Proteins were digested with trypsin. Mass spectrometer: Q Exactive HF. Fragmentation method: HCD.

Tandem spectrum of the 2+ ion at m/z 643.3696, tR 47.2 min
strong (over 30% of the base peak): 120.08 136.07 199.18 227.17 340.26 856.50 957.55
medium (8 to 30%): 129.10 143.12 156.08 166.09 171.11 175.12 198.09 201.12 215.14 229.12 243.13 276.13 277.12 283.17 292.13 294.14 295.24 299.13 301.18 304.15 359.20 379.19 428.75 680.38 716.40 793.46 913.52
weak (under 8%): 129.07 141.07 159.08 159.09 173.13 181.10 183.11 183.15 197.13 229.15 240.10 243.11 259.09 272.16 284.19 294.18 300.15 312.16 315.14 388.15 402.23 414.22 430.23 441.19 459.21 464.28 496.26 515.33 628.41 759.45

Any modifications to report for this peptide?
Negative.

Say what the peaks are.
856.50 y7, 957.55 y8, 198.09 b3-H2O, 175.12 y1, 428.75 y7²⁺, 515.33 y4, 141.07 b2-H2O, 402.23 a5, 159.08 b2, 430.23 b5, 628.41 y5, 759.45 y6

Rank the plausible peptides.
GTGITPMLQVIR, firm, 99%

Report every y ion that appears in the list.
y1, y4, y5, y6, y7 and y8.

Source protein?
NADH-cytochrome b5 reductase 3 (Cyb5r3, Q9DCN2), residues 181 to 192.

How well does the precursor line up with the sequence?
Error in ppm: +1.8 (calculated m/z 643.3685).